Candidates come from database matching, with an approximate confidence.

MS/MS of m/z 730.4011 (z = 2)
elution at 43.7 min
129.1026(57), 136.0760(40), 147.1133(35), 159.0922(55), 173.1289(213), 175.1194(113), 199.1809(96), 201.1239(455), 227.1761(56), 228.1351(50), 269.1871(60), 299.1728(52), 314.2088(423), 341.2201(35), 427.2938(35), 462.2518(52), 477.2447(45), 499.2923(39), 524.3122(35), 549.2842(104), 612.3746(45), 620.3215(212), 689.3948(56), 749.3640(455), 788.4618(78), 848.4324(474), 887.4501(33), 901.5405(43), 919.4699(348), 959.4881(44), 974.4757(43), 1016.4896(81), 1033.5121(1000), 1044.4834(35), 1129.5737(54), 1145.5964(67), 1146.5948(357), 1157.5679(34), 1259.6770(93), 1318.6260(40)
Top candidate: SLLINAVEASC[+71.0371]IR, 0.75
Observed mass: 1458.788 Da
Annotation:
173.1289,a2
175.1194,y1
199.1809,int LL-CO
201.1239,b2
227.1761,int LL
228.1351,int IN
299.1728,int INA
314.2088,b3
341.2201,int LIN
427.2938,b4
462.2518,y3
524.3122,b5-NH3
549.2842,y4
612.3746,b6
620.3215,y5
749.3640,y6
848.4324,y7
919.4699,y8
1016.4896,y9-NH3
1033.5121,y9
1129.5737,y10-NH3
1146.5948,y10
1259.6770,y11

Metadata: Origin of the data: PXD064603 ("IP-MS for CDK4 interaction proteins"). Source organism: Homo sapiens. Sample conditions: strain: HEK-293T; material: cells; genotype: Flag empty vector; treatment: anti-Flag immunoprecipitation; time: 48 h after transfection; extract: Flag M2-agarose pull-down, SDS-PAGE. Proteolytic enzyme: trypsin. These are HCD spectra acquired on Orbitrap Fusion Lumos.